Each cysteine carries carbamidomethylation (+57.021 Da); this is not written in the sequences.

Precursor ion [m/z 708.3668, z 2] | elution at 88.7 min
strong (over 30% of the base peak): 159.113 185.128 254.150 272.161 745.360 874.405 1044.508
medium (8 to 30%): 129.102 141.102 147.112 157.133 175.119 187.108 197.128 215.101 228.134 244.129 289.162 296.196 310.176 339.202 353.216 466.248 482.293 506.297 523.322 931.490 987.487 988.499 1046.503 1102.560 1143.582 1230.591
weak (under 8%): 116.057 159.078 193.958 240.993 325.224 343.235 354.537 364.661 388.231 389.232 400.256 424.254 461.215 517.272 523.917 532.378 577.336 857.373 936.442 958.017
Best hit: VDVNGPQEAPVYK
Confidence in the match: probable
Chemical formula: C63H98N16O21 | Theoretical neutral mass: 1414.7092 Da | Matched intensity: 19% | Bond coverage: 8 of 12 | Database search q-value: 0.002 | From protein: Glutathione peroxidase (LOC112280871, A0A7I4DL31) | Protein positions: 182-194 | Measured neutral mass: 1414.719 Da
Fragment matches:
129.102: y1-H2O
147.112: y1
187.108: a2
215.101: b2
310.176: y2
466.248: y8^2
506.297: y4
577.336: y5
931.490: y8
988.499: y9
1102.560: y10
Likely interfering peptide: LASVGLENNEVNR/2 at m/z 707.87, with y1 175.119, b2 185.128, b3 272.161, y2 289.162, y3 388.231, y4 517.272, y6 745.360, y7 874.405, y8 987.487, y9 1044.508, y10 1143.582

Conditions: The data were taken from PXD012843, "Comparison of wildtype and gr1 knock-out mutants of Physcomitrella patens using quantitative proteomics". The sample analysed here came from Physcomitrium patens. The study asks how loss of the plastid/mitochondrial glutathione reductase GR1 affects the moss proteome and redox balance. Wild-type background (redox sensor line) and gr1 knockout protonema were metabolically labelled with 15N and mixed, under low light or after 1 h of high light, with one label swap per light condition. Experimental condition: material: protonema; treatment: high light; time: 1 h; mixed genotypes: wild type background (plastid roGFP2 sensor line) and gr1 knockout. The protease used was trypsin. Precursors were fragmented using HCD; instrument: Q Exactive.